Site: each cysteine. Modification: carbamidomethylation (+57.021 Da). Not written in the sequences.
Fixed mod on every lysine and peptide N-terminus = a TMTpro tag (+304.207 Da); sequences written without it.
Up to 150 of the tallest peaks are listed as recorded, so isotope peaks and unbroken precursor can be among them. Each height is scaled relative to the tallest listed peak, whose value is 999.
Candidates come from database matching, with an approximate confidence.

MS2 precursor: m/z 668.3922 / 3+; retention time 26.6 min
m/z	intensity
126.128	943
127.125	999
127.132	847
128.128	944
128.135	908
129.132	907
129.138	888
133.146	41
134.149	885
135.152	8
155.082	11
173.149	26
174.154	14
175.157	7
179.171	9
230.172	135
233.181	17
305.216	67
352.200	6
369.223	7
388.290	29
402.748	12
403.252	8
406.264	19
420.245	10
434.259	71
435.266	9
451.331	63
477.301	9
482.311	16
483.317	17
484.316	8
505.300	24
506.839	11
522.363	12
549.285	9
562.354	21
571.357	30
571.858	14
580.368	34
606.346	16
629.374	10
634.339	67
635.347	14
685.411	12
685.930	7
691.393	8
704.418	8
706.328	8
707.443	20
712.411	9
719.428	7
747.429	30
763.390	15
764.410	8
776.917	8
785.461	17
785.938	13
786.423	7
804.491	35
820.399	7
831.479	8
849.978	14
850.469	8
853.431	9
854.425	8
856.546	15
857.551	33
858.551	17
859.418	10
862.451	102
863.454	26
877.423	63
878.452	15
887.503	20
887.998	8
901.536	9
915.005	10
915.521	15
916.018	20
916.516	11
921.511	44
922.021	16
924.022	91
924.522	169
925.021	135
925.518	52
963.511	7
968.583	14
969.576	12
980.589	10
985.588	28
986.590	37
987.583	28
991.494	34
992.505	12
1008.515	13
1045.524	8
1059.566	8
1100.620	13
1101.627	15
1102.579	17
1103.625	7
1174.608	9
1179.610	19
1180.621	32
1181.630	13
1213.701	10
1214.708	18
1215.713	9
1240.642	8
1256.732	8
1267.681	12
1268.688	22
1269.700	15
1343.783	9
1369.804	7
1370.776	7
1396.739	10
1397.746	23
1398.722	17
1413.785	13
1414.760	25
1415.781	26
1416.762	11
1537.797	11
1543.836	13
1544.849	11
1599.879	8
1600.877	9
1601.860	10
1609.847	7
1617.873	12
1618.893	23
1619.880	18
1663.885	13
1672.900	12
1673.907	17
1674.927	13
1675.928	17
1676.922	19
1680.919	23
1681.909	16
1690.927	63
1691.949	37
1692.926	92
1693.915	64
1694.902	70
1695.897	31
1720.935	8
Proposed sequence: EAELDEKEK (99%)
Mods: only the fixed ones; Mass error: +7.2 ppm; Matched intensity: 76%; Bond coverage: 8 of 8; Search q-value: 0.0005; Protein match: Isoform 7 of Ankyrin-2 (Ank2, Q8C8R3-7); Residues: 13-21; Residues the ladder does not order: none
Peak annotations: reporter 126.128 | reporter 127.125 | reporter 127.132 | reporter 128.128 | reporter 128.135 | reporter 129.132 | reporter 129.138 | reporter 133.146 | reporter 134.149 | reporter 135.152 | cleaved tag 305.216 | a1 406.264 | b1 434.259 | b1 isotope 435.266 | a2 477.301 | b2 505.300 | y3++ 506.839 | y2-H2O 562.354 | y4++ 571.357 | y4++ isotope 571.858 | y2 580.368 | a3 606.346 | b3 634.339 | b3 isotope 635.347 | y6++ 685.411 | b7++ 712.411 | a4 719.428 | b4 747.429 | b8++ 776.917 | y8++ 785.461 | b5 862.451 | b5 isotope 863.454 | b6 991.494 | b6 isotope 992.505 | y5 1256.732 | y6 1369.804
Likely co-fragmented peptide: DEVDGGPAGPPGGAAK/3 at m/z 668.36, with y2 522.363 | b2 549.285 | y5 707.443 | y6 804.491 | b5 820.399 | b6 877.423 | b8 1045.524

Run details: Biological source: Mus musculus. Sample details: material: medial prefrontal cortex. Digested with trypsin. The experiment used Orbitrap Fusion Lumos as its mass spectrometer.